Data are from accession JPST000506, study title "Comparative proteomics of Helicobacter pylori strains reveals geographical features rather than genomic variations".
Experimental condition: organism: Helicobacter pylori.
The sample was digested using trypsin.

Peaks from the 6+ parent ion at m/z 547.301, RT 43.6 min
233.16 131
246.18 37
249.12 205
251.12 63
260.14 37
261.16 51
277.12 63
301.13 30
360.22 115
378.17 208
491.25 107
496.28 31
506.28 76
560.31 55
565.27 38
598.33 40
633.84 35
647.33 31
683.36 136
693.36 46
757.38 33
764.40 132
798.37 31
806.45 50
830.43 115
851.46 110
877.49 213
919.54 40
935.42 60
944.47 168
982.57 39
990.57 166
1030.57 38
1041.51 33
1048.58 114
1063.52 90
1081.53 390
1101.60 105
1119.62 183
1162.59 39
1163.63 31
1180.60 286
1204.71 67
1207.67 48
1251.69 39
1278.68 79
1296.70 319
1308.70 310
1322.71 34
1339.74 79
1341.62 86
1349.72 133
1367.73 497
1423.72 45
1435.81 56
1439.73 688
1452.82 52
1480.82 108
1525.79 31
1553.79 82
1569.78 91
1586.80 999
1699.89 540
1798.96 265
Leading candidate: TFEILKHLQADAIVLFMKVHNFHWNVK (high, 99%)
Modifications: none | Chemical formula: C156H236N40O36S | Theoretical neutral mass: 3277.7587 Da | Backbone bonds with an ion: 18 of 26 | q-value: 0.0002 | Order taken from the database: T1-F2, L5-L8, Q9-D11, H23-W24, V26-K27
Interpreted peaks:
246.18 → y(2)
360.22 → y(3)
683.36 → y(5)
830.43 → y(6)
944.47 → y(7)
1081.53 → y(8)
1180.60 → y(9)
1308.70 → y(10)
1439.73 → y(11)
1586.80 → y(12)
1699.89 → y(13)
1798.96 → y(14)
249.12 → b(2)
378.17 → b(3)
491.25 → b(4)
982.57 → b(8)
1296.70 → b(11)
1367.73 → b(12)
1480.82 → b(13)
1569.78 → y(12)-NH3
1278.68 → b(11)-H2O
1349.72 → b(12)-H2O
1339.74 → a(12)
1452.82 → a(13)
233.16 → int. LF-CO
260.14 → int. MK
261.16 → int. LF
277.12 → int. FE
301.13 → int. WN
506.28 → int. FMKV